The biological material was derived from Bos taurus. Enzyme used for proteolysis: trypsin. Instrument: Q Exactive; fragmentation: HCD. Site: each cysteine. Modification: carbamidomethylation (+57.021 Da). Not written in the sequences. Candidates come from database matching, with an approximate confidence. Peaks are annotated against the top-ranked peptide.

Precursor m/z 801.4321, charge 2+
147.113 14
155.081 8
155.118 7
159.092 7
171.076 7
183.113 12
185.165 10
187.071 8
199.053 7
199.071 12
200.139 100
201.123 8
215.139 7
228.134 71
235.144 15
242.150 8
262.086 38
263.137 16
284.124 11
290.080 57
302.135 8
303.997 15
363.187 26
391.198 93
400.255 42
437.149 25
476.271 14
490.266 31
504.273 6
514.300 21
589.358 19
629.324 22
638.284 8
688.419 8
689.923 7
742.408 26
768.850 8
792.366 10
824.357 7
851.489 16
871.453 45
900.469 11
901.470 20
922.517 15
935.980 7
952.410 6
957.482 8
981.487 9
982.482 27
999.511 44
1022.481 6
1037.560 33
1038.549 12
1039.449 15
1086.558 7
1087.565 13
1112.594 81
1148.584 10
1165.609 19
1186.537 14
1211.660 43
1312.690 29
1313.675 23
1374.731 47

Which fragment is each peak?
y1: 147.113
y4: 400.255
y5: 514.300
y6: 629.324
y7: 742.408
y8: 871.453
y9: 999.511
y10: 1112.594
y11: 1211.660
y12: 1374.731
b2: 228.134
b3: 391.198
b4: 490.266
y9-17: 982.482
a2: 200.139
int PG: 155.081
int YV-28: 235.144
int LQ: 242.150
int YV: 263.137

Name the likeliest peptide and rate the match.
NIYVLQELDNPGVK
Conf.: secure, 99%
Runners-up: none close
Looks chimeric with: CEFQDAYVLLSEK, 2+, precursor 801.38. Ions: b2 290.080, y3 363.187, b3 437.149, y4 476.271, y5 589.358, y7 851.489, y10 1165.609